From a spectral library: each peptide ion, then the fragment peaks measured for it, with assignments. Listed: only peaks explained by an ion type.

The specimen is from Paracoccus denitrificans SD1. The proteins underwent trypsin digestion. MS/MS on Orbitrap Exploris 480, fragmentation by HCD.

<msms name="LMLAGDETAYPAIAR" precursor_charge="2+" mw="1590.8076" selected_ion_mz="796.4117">
<mz>1347.694 1234.607 1163.569 1145.561 1106.547 991.518 973.508 862.478 761.430 690.395 527.330 429.253 401.259 373.189 373.138 358.215 357.175 316.168 246.155 245.132 244.093 242.150 217.137 185.128 175.119 157.134 136.076 129.066</mz>
<intensity>273 650 815 52 231 296 53 397 337 311 492 71 22 23 26 312 99 72 86 1000 57 91 582 134 159 92 80 22</intensity>
<ion>"y13" "y12" "y11" "y11-H2O" "y10" "y9" "y9-H2O" "y8" "y7" "y6" "y5" "b4" "a4" "internal MLAG" "internal AGDE" "b3" "internal LAGD" "internal MLA" "y2" "b2" "internal AGD" "internal LAG" "a2" "internal LA" "y1" "internal LA-CO" "imm Y" "internal AG"</ion>
</msms>
P(correct): 99%